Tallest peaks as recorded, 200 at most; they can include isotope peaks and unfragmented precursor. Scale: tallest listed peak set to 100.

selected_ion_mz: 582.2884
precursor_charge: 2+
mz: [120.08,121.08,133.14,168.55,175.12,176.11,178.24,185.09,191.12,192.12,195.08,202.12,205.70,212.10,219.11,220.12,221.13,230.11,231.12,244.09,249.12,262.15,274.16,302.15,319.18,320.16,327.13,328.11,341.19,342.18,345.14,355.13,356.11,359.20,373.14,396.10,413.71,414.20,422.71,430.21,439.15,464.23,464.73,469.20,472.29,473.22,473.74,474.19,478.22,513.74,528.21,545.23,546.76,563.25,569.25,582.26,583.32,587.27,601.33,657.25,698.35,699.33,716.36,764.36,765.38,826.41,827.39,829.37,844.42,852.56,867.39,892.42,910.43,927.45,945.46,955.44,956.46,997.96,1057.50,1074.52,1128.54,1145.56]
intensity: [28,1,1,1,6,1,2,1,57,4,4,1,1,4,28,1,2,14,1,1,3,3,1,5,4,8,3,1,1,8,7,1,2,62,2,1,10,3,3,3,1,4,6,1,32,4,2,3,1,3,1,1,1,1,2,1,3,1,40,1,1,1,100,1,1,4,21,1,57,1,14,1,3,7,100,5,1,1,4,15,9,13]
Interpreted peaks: 175.12 (y1 +R), 262.15 (y2 +S), 359.20 (y3 +P), 472.29 (y4 +L), 601.33 (y5 +E), 716.36 (y6 +D), 844.42 (y7 +Q), 422.71 (y7++), 945.46 (y8 +T), 219.11 (b2 +AF), 320.16 (b3 +T), 563.25 (b5 +QD), 341.19 (y3-H2O), 342.18 (y3-NH3), 698.35 (y6-H2O), 699.33 (y6-NH3), 826.41 (y7-H2O), 827.39 (y7-NH3), 413.71 (y7-H2O++), 414.20 (y7-NH3++), 927.45 (y8-H2O), 464.23 (y8-H2O++), 464.73 (y8-NH3++), 1074.52 (y9-H2O), 302.15 (b3-H2O), 430.21 (b4-H2O), 545.23 (b5-H2O), 191.12 (a2), 185.09 (int(PS)), 202.12 (int(TQ-CO)), 212.10 (int(TQ-H2O)), 221.13 (int(FT-CO)), 230.11 (int(TQ)), 244.09 (int(QD)), 249.12 (int(FT)), 327.13 (int(TQD-H2O)), 345.14 (int(TQD)), 355.13 (int(QDE-H2O)), 373.14 (int(QDE)), 474.19 (int(TQDE)), 120.08 (F immonium), 121.08 (F immonium 13C), 192.12 (a2 13C), 220.12 (b2 13C), 231.12 (int(TQ) 13C)
Candidate peptides: {"AFTQDELPSR": "firm, 99%"}
PTMs: none
Chemical formula: C50H78N14O18
Bonds covered: 8 of 9
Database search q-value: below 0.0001
Residues the ladder does not order: A1-F2

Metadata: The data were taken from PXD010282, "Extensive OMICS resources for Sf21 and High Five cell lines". Species listed for the study: Spodoptera frugiperda and Trichoplusia ni. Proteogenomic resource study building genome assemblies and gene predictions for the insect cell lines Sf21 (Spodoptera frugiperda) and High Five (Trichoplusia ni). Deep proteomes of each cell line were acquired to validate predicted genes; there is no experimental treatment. Sample conditions: strain: High Five; material: cells; extract: tryptic peptides, high pH reversed-phase prefractionated; method: MaxQuant Andromeda peak list, HCD FTMS. Digested with trypsin. Fragments with a clear isotope pattern were recalculated as singly charged ions.